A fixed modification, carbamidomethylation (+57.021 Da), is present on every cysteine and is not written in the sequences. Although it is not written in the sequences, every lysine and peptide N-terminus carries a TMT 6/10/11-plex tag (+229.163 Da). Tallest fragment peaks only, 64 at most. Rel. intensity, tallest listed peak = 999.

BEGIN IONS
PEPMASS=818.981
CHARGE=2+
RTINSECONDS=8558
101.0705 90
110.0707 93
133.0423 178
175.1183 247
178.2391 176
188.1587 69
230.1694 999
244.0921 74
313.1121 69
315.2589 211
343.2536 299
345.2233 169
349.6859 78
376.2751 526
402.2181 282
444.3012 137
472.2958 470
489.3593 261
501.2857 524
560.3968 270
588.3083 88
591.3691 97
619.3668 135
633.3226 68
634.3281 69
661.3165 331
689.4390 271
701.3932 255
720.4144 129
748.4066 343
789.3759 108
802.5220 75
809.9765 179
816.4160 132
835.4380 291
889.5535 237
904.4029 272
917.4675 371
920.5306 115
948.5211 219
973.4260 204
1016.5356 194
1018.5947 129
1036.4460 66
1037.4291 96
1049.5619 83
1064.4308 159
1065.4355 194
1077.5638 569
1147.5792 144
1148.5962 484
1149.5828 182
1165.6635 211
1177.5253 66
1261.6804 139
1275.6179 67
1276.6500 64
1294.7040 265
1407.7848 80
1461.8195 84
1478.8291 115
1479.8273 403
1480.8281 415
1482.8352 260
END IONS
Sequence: LEFESLEALK 0.99
Theoretical neutral mass: 1635.9489 Da
Matched intensity: 55%
Bonds covered: 9 of 9
Protein match: Anoctamin (ANO10, A0ABI7WDH8)
Residues: 627-636
Order not shown by the fragments: none
Peak annotations: 376.2751 = y1, 489.3593 = y2, 560.3968 = y3, 689.4390 = y4, 802.5220 = y5, 889.5535 = y6, 1018.5947 = y7, 1165.6635 = y8, 1294.7040 = y9, 343.2536 = b1, 472.2958 = b2, 619.3668 = b3, 748.4066 = b4, 835.4380 = b5, 948.5211 = b6, 1077.5638 = b7, 1148.5962 = b8, 1261.6804 = b9, 501.2857 = y7-NH3(2+), 315.2589 = a1, 444.3012 = a2, 591.3691 = a3, 720.4144 = a4, 920.5306 = a6, 809.9765 = parent-H2O(2+), 230.1694 = cleaved tag

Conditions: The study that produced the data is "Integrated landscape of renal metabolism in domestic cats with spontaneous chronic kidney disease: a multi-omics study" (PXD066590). The biological source of the sample is Felis catus. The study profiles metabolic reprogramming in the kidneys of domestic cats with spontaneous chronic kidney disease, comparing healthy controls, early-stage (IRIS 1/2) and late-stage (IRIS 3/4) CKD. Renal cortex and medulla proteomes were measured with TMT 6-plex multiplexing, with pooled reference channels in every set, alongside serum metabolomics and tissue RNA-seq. Conditions of this sample: material: kidney cortex. Proteins were digested with trypsin. Spectra from Orbitrap Fusion Lumos.